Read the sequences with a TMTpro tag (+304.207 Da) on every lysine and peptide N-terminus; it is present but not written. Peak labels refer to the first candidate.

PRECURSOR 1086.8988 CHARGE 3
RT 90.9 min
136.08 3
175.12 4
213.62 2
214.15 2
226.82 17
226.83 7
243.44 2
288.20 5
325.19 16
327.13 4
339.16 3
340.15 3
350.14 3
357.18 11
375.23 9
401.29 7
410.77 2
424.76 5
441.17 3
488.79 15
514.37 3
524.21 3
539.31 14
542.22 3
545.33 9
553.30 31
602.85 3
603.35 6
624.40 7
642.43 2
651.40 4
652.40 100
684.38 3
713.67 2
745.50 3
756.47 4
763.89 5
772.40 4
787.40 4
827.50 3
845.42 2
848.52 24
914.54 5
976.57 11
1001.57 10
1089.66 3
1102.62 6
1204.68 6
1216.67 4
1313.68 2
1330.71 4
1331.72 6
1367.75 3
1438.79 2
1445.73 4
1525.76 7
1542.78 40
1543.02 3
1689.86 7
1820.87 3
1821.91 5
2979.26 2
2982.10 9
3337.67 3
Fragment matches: {"y1+": 175.12, "y2+": 288.20, "y3+": 401.29, "y4+": 514.37, "y5+": 642.43, "y6+": 756.47, "y7+": 827.50, "y8+": 914.54, "y9+": 1001.57, "y10+": 1102.62, "y11+": 1216.67, "y12+": 1330.71, "y13+": 1445.73, "y14+": 1542.78, "y15+": 1689.86, "y15++": 845.42, "y16+": 1820.87, "b2+": 539.31, "b3+": 652.40, "b5+": 848.52, "b6+": 976.57, "b7+": 1089.66, "b8+": 1204.68, "b9+": 1367.75, "b10+": 1438.79, "y12-NH3+": 1313.68, "y14-NH3+": 1525.76, "a3+": 624.40, "internal PVQ": 325.19, "internal PDN": 327.13, "internal DYA": 350.14, "internal QLD": 357.18, "internal PDNN": 441.17, "internal PDNNT": 542.22, "internal PVQLD": 553.30, "imm Y": 136.08, "y12+ isotope": 1331.72}
Putative peptide: SFIPVQLDYAMFPDNNTSSANQIILR (65%); SFIPVQLDYAMFPDNNTSSANQIIIR (35%)
These differ only by I and L, which have the same mass.
Measured neutral mass: 3257.675 Da

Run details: Organism: Bdellovibrio bacteriovorus HD100. Experimental condition: strain: HD100 and K-12 MG1655; material: cell pellet; genotype: wild type; medium: Ca/HEPES buffer. The sample was digested using trypsin. Instrument used: Orbitrap Fusion Lumos.